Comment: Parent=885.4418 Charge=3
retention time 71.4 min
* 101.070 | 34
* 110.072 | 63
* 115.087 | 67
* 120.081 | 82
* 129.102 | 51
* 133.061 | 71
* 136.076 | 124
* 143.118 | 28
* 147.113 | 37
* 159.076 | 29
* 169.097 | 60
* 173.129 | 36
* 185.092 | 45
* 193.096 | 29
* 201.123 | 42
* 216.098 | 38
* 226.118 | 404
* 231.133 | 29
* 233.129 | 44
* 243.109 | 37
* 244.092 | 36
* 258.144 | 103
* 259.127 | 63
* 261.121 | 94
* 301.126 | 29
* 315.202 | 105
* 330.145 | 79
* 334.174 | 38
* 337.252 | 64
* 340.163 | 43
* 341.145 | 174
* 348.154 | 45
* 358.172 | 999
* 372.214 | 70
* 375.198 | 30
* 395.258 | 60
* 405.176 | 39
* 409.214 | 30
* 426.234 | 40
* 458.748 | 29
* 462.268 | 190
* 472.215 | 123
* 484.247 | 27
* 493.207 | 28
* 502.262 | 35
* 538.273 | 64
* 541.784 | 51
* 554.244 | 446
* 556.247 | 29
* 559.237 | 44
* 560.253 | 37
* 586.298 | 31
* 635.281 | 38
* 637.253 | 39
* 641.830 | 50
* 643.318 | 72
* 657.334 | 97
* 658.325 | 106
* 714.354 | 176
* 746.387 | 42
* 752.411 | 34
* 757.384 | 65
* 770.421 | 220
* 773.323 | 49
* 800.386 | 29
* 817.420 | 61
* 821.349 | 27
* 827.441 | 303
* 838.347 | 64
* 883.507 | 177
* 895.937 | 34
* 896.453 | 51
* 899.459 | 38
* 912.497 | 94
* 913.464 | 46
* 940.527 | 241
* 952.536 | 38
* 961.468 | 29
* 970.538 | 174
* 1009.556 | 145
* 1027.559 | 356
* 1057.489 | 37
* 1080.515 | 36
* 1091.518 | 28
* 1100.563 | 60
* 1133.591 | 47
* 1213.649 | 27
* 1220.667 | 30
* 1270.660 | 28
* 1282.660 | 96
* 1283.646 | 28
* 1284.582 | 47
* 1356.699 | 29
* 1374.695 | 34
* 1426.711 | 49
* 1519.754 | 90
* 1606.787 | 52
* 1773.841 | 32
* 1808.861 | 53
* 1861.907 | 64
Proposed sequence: H(cam)YTIAALLSPYSYSTTAVVSNPQN
Conf.: doubtful, 15%
Close rivals: (cam)-HYTIAALLSPYSYSTTAVVSNPQN (doubtful, 10%)
The fragments leave the site open.
Ions assigned, taking the likeliest candidate:
y1: 133.061
y2: 261.121
y3: 358.172
y4: 472.215
y5: 559.237
y6: 658.325
y7: 757.384
b5: 643.318
b6: 714.354
b7: 827.441
b8: 940.527
b9: 1027.559
b12: 1374.695
y2-H2O: 243.109
y2-NH3: 244.092
y3-H2O: 340.163
y3-NH3: 341.145
b9-H2O: 1009.556
b12-H2O: 1356.699
b13-H2O: 1519.754
b14-H2O: 1606.787
b16-H2O: 1808.861
int(LS-CO): 173.129
int(SP): 185.092
int(LS): 201.123
int(PQ): 226.118
int(SPY-H2O): 330.145
int(SPY): 348.154
immonium Q: 101.070
immonium H: 110.072
immonium Y: 136.076

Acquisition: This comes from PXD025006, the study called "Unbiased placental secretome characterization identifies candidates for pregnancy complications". The biological material was derived from Mus musculus. The sample was digested using trypsin. Spectrometer: Q Exactive.